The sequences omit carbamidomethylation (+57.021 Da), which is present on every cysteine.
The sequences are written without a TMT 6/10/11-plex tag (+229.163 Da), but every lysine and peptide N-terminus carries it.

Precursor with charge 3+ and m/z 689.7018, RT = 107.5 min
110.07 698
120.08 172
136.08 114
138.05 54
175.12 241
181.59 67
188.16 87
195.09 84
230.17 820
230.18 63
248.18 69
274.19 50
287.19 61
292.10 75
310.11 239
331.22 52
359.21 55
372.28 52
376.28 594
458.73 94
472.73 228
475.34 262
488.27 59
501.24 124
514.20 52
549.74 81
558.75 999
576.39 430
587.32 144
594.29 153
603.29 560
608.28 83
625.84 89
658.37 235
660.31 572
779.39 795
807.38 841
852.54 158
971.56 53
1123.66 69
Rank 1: GSGGDGFHGDVYLTVK
Confidence: 0.99
Could also be: none close
Modified residues: only the fixed ones
Elemental formula: C87[13C]8H145N21[15N]2O28
Mass error: -0.1 ppm
Matched intensity: 83%
Bond coverage: 12 of 15
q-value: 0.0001
Measured neutral mass: 2066.084 Da
Order not shown by the fragments: S2-G4, Y12-L13
Peaks accounted for:
110.07 698 immonium H
120.08 172 immonium F
136.08 114 immonium Y
138.05 54 none
175.12 241 none
181.59 67 none
188.16 87 none
195.09 84 internal HG
230.17 820 tag ion
230.18 63 none
248.18 69 none
274.19 50 none
287.19 61 b1
292.10 75 none
310.11 239 internal HGD
331.22 52 none
359.21 55 none
372.28 52 none
376.28 594 y1
458.73 94 none
472.73 228 b8^2
475.34 262 y2
488.27 59 b4
501.24 124 b9^2
514.20 52 none
549.74 81 b10-18^2
558.75 999 b10^2
576.39 430 y3
587.32 144 none
594.29 153 none
603.29 560 b5
608.28 83 b11^2
625.84 89 none
658.37 235 none
660.31 572 b6
779.39 795 a7
807.38 841 b7
852.54 158 y5
971.56 53 none
1123.66 69 y8

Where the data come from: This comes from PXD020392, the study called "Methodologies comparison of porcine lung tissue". Source species: Sus scrofa domesticus. Recorded for this sample: material: lung tissue; tmt mix: control and hydrogen sulfide inhalation lung samples; fraction: fraction 4. Cleaved with trypsin. How were the spectra acquired? On Orbitrap Fusion Lumos, using HCD.